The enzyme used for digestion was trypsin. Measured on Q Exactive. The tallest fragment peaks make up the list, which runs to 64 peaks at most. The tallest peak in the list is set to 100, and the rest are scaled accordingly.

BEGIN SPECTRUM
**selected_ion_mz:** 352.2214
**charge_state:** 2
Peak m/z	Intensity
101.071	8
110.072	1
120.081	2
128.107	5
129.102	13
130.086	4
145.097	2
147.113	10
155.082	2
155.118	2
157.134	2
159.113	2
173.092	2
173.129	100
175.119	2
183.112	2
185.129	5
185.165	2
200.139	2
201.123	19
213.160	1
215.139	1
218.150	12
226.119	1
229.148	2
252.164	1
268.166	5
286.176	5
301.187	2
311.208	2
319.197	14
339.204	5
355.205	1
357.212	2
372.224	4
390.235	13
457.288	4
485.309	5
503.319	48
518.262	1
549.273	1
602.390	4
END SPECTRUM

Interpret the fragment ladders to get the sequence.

Charge 2+ and m/z 352.2214 put the neutral mass of the precursor at 702.428 Da.

y series, C-terminal residue first, counted from water plus a proton (19.018):
y1 147.113: +128.095 = K
y2 218.150: +71.037 = A
y3 319.197: +101.047 = T
y4 390.235: +71.038 = A
y5 503.319: +113.084 = L/I
y6 602.390: +99.071 = V
MH+ exceeds the last y ion by 101.05, corresponding to T

The spectrum matches TVIATAK, whose calculated mass is 702.428 Da. Telling L from I takes more than these masses.

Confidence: 0.99
Fragment matches:
129.102,y1-H2O
130.086,y1-NH3
145.097,int(AT-CO)
147.113,y1
155.082,int(AT-H2O)
157.134,int(IA-CO)
173.092,int(AT)
173.129,a2
183.112,b2-H2O
185.129,int(IA)
185.165,int(VI-CO)
200.139,y2-H2O
201.123,b2
213.160,int(VI)
218.150,y2
252.164,y5++
268.166,int(IAT-H2O)
286.176,int(IAT)
301.187,y3-H2O
319.197,y3
357.212,int(IATA)
372.224,y4-H2O
390.235,y4
485.309,y5-H2O
503.319,y5
602.390,y6